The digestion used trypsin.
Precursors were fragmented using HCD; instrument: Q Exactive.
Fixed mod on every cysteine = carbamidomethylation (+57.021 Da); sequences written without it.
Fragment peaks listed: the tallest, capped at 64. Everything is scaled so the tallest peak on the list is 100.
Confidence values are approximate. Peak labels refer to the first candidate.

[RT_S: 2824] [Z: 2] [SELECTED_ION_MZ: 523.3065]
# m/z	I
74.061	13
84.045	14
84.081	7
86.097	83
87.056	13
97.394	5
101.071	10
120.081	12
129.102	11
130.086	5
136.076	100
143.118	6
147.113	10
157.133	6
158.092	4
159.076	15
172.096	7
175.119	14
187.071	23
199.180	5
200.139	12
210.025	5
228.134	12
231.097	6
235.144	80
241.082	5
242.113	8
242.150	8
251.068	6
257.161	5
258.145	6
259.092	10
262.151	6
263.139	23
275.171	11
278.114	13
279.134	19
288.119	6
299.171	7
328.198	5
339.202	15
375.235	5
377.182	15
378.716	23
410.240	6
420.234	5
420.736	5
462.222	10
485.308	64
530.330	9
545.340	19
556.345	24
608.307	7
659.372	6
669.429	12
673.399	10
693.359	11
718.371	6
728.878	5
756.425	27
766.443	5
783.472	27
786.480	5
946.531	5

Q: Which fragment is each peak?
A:
y1 +K 147.11
y2 +Q 275.17
y4 +PL 485.31
y5 +A 556.35
y6 +L 669.43
y7 +N 783.47
y8 +Y 946.53
b2 +VY 263.14
b3 +N 377.18
y1-H2O 129.10
y1-NH3 130.09
y2-H2O 257.16
y2-NH3 258.15
y7-NH3 766.44
a2 235.14
NL-CO internal 200.14
NL internal 228.13
LQ internal 242.15
YN internal 278.11
NLA internal 299.17
PLQ internal 339.20
APLQ internal 410.24
Imm-Q-NH3 84.05
Imm-K-NH3 84.08
Imm-L/I 86.10
Imm-N 87.06
Imm-Q 101.07
Imm-Y 136.08

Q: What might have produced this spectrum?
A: VYNLAPLQK
Confidence: firm, 99%

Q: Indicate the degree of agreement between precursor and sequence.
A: Error +1.6 ppm vs. calculated m/z 523.3057.

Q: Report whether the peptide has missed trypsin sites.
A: Count: 0.